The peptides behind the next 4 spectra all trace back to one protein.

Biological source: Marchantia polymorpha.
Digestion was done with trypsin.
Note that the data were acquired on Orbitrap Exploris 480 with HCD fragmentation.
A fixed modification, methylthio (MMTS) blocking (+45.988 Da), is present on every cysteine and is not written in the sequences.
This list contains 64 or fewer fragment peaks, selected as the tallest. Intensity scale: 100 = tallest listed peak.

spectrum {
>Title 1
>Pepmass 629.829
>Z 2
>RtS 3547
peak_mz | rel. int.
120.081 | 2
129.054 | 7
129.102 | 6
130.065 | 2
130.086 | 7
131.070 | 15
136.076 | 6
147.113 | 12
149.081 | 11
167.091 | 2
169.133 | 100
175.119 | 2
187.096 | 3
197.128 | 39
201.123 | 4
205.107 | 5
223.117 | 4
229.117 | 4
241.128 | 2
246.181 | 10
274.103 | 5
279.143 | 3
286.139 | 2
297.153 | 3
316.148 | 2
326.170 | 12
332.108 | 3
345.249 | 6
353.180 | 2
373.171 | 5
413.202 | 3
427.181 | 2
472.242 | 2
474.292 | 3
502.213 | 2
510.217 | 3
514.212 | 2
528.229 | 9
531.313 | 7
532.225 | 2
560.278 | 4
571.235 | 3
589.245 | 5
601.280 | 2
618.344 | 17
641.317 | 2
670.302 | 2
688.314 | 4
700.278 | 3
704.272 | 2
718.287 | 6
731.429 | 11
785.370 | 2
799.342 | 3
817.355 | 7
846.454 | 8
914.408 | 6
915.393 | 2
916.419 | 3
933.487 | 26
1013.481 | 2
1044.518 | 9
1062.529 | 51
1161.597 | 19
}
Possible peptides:
  PVESDISGEVVK (prob. 99%)
Marked peaks:
a2: 169.13
y10: 1062.53
b2: 197.13
y9: 933.49
y11: 1161.60
y6: 618.34
b3: 326.17
y1: 147.11
y7: 731.43
y2: 246.18
y10-H2O: 1044.52
b5: 528.23
y8: 846.45
y5: 531.31
y1-NH3: 130.09
b9: 914.41
y3: 345.25
y1-H2O: 129.10
int. SGE: 274.10
int. DISG: 373.17
int. IS: 201.12
int. VE: 229.12
int. ESD: 332.11
b4: 413.20
y4: 474.29
b5-H2O: 510.22
b6: 641.32
int. GEV: 286.14
b10: 1013.48
int. VES: 316.15
b8: 785.37

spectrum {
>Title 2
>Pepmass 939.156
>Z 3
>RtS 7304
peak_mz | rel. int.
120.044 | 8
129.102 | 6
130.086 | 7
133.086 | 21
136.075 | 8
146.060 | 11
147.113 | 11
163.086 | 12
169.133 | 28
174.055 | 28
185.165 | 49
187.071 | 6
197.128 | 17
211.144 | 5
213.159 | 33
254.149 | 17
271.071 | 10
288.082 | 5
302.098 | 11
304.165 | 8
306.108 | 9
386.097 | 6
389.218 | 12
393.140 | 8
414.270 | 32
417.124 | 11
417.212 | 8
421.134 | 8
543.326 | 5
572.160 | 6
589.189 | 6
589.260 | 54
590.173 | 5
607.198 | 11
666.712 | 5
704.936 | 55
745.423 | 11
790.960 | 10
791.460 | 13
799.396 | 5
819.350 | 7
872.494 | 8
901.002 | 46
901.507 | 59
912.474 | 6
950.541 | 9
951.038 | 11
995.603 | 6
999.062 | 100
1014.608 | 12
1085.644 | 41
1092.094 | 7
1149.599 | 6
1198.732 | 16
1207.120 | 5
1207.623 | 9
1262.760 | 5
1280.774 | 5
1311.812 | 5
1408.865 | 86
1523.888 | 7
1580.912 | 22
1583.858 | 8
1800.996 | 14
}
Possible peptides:
  VLW[Trp->Kynurenin]DDGEPVGYGDPLIAIRPSFPGIK (prob. 90%)
Marked peaks:
y19++: 999.06
y13: 1408.87
y17++ isotope: 901.51
y13++: 704.94
int. PVGYGD: 589.26
a2: 185.17
y17++: 901.00
y10: 1085.64
b2: 213.16
y4: 414.27
int. PV-CO: 169.13
y15: 1580.91
int. PV: 197.13
int. PVG: 254.15
y11: 1198.73
y17: 1801.00
y15++ isotope: 791.46
y9: 1014.61
y18++ isotope: 951.04
y7: 745.42
int. DGE: 302.10
int. DDGE: 417.12
y1: 147.11
y15++: 790.96
y23++ isotope: 1207.62
int. W[Trp->Kynurenin]D: 306.11
y18++: 950.54
immonium Y: 136.08
int. GYGD: 393.14
int. LW[Trp->Kynurenin]: 304.17
int. W[Trp->Kynurenin]DD: 421.13
y16++: 872.49
int. PVGY: 417.21
b7: 819.35
y14: 1523.89
y21++: 1092.09
y1-NH3: 130.09
y22++: 1149.60
int. GE: 187.07
y1-H2O: 129.10
int. DDG: 288.08
y23++: 1207.12
int. PL: 211.14
y10++: 543.33
y12: 1311.81

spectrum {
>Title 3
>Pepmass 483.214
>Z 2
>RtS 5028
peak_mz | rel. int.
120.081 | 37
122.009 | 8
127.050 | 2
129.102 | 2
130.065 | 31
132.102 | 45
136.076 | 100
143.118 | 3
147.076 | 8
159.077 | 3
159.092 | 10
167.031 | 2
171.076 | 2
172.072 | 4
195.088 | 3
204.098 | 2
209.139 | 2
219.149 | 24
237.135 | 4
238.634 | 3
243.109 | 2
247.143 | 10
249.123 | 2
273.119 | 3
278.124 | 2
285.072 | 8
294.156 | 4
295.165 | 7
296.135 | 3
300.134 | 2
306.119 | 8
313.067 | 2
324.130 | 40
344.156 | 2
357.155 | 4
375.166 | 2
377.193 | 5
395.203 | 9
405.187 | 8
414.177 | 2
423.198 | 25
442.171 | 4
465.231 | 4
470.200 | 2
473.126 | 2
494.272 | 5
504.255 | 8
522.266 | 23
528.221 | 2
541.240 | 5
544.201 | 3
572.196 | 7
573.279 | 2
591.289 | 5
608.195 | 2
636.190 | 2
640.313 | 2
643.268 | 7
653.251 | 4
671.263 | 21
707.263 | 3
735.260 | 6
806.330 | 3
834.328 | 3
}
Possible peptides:
  EGHVVCYL (prob. 98%)
Marked peaks:
immonium Y: 136.08
y1: 132.10
b3: 324.13
b4: 423.20
b5: 522.27
b6: 671.26
a4: 395.20
b3-H2O: 306.12
b4-H2O: 405.19
b5-H2O: 504.26
int. CY-CO: 285.07
y2: 295.17
a6: 643.27
a5: 494.27
b6-H2O: 653.25
int. HV: 237.14
int. GHV: 294.16
a2: 159.08
a7: 806.33
int. GH: 195.09
b7: 834.33
a3: 296.14
int. HV-CO: 209.14
int. CY: 313.07

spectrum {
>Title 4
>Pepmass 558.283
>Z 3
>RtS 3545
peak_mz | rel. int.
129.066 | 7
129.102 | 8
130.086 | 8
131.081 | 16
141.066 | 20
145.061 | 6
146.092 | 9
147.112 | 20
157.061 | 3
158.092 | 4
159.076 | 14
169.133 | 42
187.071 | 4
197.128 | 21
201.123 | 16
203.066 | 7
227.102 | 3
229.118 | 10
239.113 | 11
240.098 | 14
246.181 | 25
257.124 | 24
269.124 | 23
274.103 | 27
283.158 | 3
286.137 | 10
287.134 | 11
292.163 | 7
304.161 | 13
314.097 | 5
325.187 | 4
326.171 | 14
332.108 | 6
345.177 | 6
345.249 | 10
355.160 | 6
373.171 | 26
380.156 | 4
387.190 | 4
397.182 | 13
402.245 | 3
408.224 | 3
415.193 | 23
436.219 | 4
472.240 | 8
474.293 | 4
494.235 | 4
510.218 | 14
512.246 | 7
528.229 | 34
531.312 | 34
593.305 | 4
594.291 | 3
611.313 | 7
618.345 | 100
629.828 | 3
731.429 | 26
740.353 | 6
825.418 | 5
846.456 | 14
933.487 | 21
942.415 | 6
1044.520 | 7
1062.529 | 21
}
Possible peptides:
  GTQQPVESDISGEVVK (prob. 99%)
Marked peaks:
y6: 618.35
int. PV-CO: 169.13
y5: 531.31
int. PVESD: 528.23
int. SGE: 274.10
int. DISG: 373.17
y7: 731.43
y2: 246.18
int. QQ: 257.12
b3-H2O: 269.12
b4: 415.19
y9: 933.49
int. PV: 197.13
y10: 1062.53
b2-H2O: 141.07
y1: 147.11
a2: 131.08
int. IS: 201.12
int. PVE: 326.17
b2: 159.08
y8: 846.46
b4-H2O: 397.18
b3: 287.13
y3: 345.25
int. VE: 229.12
int. GEV: 286.14
y1-H2O: 129.10
y1-NH3: 130.09
b5: 512.25
y10-H2O: 1044.52
int. SD: 203.07
b6: 611.31
int. SG: 145.06
b7: 740.35
int. ESD: 332.11
b9: 942.42
int. ESD-H2O: 314.10
y4: 474.29
int. GE: 187.07
b5-H2O: 494.24
b6-H2O: 593.31
int. QPV: 325.19
int. ISGE: 387.19
y12++: 629.83
b6-NH3: 594.29

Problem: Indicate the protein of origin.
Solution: Lipoyl-binding domain-containing protein (AXG93_1335s1120, A0A176W7L6).

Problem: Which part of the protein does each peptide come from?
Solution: EGHVVCYL (246-253), GTQQPVESDISGEVVK (257-272), PVESDISGEVVK (261-272), VLWDDGEPVGYGDPLIAIRPSFPGIK (273-298).

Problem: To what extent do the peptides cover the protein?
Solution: 50 of 301 residues (17%).